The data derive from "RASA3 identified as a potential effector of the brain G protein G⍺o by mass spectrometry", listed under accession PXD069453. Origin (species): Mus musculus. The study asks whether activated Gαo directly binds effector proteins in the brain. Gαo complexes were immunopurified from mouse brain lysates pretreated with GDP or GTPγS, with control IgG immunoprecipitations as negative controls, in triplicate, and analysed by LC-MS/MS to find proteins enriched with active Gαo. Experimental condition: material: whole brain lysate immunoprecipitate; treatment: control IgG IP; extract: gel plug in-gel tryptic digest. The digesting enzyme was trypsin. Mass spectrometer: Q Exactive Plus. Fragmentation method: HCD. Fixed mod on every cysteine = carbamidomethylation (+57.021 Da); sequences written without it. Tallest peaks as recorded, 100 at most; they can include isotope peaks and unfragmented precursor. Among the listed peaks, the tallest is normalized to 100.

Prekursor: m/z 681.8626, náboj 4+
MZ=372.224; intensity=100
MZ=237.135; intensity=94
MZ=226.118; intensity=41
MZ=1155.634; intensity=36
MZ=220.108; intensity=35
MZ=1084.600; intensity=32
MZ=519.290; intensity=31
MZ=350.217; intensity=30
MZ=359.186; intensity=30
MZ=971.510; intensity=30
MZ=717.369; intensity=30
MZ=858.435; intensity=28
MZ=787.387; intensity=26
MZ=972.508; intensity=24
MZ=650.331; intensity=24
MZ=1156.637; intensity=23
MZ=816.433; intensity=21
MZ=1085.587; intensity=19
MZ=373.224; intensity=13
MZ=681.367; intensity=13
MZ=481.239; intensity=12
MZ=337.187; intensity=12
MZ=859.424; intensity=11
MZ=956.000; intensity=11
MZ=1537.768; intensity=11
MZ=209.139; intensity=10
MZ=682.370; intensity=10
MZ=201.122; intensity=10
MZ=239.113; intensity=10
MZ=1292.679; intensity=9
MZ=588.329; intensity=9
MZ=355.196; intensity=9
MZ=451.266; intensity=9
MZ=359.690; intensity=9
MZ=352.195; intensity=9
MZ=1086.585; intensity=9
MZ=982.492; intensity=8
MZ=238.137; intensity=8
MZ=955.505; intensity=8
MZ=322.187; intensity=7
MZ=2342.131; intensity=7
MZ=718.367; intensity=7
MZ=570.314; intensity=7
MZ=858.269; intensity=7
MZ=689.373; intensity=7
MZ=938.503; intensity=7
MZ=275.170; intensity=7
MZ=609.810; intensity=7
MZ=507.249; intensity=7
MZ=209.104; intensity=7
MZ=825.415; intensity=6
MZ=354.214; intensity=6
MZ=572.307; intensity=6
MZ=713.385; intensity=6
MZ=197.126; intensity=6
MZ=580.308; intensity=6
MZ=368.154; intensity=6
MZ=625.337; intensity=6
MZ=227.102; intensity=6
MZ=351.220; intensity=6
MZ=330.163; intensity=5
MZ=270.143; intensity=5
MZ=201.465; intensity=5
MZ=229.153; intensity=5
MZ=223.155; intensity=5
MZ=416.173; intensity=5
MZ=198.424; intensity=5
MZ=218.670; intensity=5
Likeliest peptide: VHITHEVSSLDTLHALIAHMFPQK, high
Modifications: none; Calculated mass: 2723.4217 Da; Intensity explained: 79%; Bonds covered: 17 of 23; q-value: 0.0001; Protein: SRC kinase signaling inhibitor 1 (Srcin1, Q9QWI6); Location: 262-285; Protein's organism: Mus musculus; Order taken from the database: V1-H2, S8-D11, T12-L13, Q23-K24
Matched peaks:
201.122	int SL
209.104	int HA
209.139	a2
226.118	int PQ
237.135	b2
238.137	b2 isotope
239.113	int TH
275.170	y2
322.187	int LHA
330.163	int LDT
350.217	b3
351.220	b3 isotope
352.195	int HIT
354.214	y3-18
355.196	y3-17
359.186	b6^2
359.690	b6^2 isotope
368.154	int THE
372.224	y3
373.224	y3 isotope
416.173	int HMF
451.266	b4
481.239	int ITHE
519.290	y4
570.314	b5-18
588.329	b5
609.810	b11^2
650.331	y5
689.373	a6
717.369	b6
718.367	b6 isotope
787.387	y6
816.433	b7
858.435	y7
971.510	y8
972.508	y8 isotope
1084.600	y9
1085.587	b10-18
1086.585	b10-18 isotope
1155.634	y10
1156.637	y10 isotope
1292.679	y11